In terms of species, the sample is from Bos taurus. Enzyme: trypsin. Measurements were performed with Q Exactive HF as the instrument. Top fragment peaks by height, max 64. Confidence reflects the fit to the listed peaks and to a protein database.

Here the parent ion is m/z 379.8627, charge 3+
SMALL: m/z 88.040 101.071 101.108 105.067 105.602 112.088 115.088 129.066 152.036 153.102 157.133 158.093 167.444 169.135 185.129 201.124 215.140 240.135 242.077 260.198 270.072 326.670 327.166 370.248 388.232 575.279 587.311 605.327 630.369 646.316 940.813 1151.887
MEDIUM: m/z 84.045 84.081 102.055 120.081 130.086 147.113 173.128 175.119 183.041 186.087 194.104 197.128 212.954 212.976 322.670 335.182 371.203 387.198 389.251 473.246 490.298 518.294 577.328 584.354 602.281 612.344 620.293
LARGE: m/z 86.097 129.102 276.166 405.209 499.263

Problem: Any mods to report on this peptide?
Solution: No, nothing to report.

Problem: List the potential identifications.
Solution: KESTSSLETR - 99%

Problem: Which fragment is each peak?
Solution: L/I immonium at 86.097, y3 at 405.209, y2 at 276.166, K-NH3 immonium at 84.081, y1 at 175.119, E-H2O immonium at 84.045, y3-H2O at 387.198, y4 at 518.294, b6-H2O at 602.281, b6 at 620.293, E immonium at 102.055, y3-H2O^2 at 194.104, y5 at 605.327, b3-H2O at 327.166, R-NH3 immonium at 112.088, a1 at 101.108, y1-NH3 at 158.093, b2-H2O at 240.135, y5-H2O at 587.311

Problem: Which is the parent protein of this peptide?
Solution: Prefoldin subunit 3 (VBP1, Q2TBX2), residues 95 to 104 (other genes whose proteins hold it: 1).

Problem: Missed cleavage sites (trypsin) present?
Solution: Yes: after K1 (1 in all).

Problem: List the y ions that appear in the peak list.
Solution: y1, y2, y3, y4 and y5.